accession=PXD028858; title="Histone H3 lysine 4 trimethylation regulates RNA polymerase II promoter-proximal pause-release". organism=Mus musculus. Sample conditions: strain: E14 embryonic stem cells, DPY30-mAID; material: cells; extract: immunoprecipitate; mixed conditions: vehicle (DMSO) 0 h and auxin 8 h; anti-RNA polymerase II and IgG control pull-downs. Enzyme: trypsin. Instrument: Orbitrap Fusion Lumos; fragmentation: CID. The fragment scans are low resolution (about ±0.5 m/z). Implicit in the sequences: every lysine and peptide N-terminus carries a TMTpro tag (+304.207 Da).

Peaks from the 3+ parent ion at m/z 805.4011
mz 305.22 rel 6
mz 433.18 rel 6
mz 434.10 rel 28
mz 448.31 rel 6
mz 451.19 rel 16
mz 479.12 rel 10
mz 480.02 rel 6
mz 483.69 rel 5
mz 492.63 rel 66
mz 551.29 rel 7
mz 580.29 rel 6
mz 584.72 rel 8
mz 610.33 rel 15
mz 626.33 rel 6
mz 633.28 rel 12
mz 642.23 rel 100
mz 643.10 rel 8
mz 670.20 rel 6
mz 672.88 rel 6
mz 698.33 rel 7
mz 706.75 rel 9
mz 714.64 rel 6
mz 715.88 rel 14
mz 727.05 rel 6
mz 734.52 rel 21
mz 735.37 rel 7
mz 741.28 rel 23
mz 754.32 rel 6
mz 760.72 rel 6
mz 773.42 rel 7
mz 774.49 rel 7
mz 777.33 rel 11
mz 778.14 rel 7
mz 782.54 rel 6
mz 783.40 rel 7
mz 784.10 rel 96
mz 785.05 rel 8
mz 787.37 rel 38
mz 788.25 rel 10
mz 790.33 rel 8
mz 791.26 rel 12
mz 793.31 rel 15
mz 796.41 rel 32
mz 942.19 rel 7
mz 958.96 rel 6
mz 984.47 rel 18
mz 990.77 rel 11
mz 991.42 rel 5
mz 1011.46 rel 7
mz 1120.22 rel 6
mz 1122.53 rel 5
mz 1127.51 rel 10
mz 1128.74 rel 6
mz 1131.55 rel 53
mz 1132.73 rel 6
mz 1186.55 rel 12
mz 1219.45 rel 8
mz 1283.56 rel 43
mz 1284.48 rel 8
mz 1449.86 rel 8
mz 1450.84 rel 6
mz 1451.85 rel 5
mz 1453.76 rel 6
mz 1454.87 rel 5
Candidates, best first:
  EPPNGNAFPPFHPGTM(ox)LDR (probable, 90%)
Elemental formula: C102[13C]7H161N27[15N]2O31S
Theoretical neutral mass: 2413.1810 Da
Matched intensity: 45%
Bonds covered: 4 of 18
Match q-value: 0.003
Protein's organism: Mus musculus
Measured neutral mass: 2413.181 Da
Fragment annotation:
- 642.23: y11++
- 1131.55: b8
- 1283.56: y11
- 787.37: y7-H2O
- 796.41: b12-H2O++
- 434.10: b1
- 984.47: b7
- 610.33: b3-H2O
- 715.88: y12++
- 633.28: y5-H2O or y11-H2O++
- 1186.55: y10
- 990.77: y18++
- 788.25: y7-H2O 13C
- 706.75: y12-H2O++
- 1284.48: y11 13C
- 584.72: y10-H2O++
- 1132.73: b8 13C